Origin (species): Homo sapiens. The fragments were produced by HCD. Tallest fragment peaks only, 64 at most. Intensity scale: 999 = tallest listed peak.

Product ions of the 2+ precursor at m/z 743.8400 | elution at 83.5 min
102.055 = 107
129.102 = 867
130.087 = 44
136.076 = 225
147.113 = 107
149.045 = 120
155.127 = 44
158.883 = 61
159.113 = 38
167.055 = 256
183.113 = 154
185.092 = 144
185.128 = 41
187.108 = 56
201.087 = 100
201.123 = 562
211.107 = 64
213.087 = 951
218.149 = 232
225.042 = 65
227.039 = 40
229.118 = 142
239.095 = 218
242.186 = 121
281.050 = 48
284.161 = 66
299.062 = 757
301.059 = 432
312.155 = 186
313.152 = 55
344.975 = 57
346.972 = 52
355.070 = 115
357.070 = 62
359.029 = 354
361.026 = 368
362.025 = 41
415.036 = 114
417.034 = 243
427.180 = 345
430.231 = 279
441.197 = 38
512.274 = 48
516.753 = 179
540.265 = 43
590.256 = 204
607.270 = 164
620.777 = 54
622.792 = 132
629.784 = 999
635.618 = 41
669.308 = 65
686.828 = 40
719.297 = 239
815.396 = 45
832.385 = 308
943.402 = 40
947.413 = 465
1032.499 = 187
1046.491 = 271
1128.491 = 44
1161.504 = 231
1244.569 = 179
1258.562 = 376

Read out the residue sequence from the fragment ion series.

The precursor has m/z 743.8400 and charge 2+, which gives a neutral mass of 1485.665 Da.

y series | from C-terminus | start H2O + H+ (19.018):
y1 147.113: +128.095 = K
y2 218.149: +71.036 = A
y4 430.231: +212.082 = possibly D + P
y5 590.256: +160.025 = C(+57.02)
y6 719.297: +129.041 = E
y7 832.385: +113.088 = L/I
y8 947.413: +115.028 = D
y9 1046.491: +99.078 = V
y10 1161.504: +115.013 = D
y11 1258.562: +97.058 = P
Step from the last y ion to MH+: 228.11 = possibly D + L/I, or E + V, or M + P

Reading the b ions from the N-terminus, with a proton (1.007) as the start:
b2 229.118: +228.111 = possibly D + L/I, or E + V, or M + P
b4 441.197: +212.079 = possibly D + P
b5 540.265: +99.068 = V

From these steps alone: (228.111 Da)PDVDLEC(cam)(212.082 Da)AK. I and L are not distinguished.

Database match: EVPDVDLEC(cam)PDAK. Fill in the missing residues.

Gap 228.111 -> EV (228.111)
Gap 212.082 -> PD (212.080)
Whole peptide: calculated 1485.666 Da, measured 1485.665.

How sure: almost certain
Identified fragments: 102.055 a1, 129.102 y1-H2O, 130.087 y1-NH3, 147.113 y1, 201.123 a2, 211.107 b2-H2O, 218.149 y2, 229.118 b2, 312.155 internal VPD, 427.180 internal PDVD, 430.231 y4, 441.197 b4, 512.274 a5, 540.265 b5, 590.256 y5, 620.777 y11-H2O 2+, 629.784 y11 2+, 669.308 internal PDVDLE, 719.297 y6, 832.385 y7, 947.413 y8, 1046.491 y9, 1161.504 y10, 1258.562 y11